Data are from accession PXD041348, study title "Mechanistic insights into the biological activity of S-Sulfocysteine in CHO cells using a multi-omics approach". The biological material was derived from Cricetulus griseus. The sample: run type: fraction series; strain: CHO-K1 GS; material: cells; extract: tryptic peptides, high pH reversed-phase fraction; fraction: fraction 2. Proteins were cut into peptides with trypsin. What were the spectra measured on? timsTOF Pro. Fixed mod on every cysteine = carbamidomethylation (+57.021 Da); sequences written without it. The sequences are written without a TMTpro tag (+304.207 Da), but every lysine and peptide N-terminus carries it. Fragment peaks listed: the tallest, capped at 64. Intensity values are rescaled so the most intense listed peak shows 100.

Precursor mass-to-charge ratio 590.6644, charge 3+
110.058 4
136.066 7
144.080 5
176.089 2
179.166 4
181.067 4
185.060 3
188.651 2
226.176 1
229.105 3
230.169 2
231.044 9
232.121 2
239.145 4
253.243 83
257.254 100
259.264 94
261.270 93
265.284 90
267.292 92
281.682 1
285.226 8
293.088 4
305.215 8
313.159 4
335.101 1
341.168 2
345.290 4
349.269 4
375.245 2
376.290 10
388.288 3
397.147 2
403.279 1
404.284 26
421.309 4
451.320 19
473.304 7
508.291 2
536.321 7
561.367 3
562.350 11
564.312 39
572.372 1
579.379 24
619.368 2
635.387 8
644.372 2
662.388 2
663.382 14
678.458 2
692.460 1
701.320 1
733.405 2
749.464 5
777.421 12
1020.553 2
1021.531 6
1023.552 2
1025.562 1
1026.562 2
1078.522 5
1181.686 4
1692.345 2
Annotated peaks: 451.320 (y1 +K), 579.379 (y2 +Q), 692.460 (y3 +I), 375.245 (y4(2+) +G), 404.284 (b1 +V), 564.312 (b2 +C), 663.382 (b3 +V), 777.421 (b4 +N), 1078.522 (b7 +EDG), 561.367 (y2-H2O), 562.350 (y2-NH3), 281.682 (y2-NH3(2+)), 376.290 (a1), 536.321 (a2), 635.387 (a3), 305.215 (intact tag)
Candidate sequences:
1) VCVNEDGIQK (0.99)
Theoretical neutral mass: 1768.9639 Da; Error: +4.2 ppm; Share of listed intensity explained: 22%; Precursor neutral mass: 1768.971 Da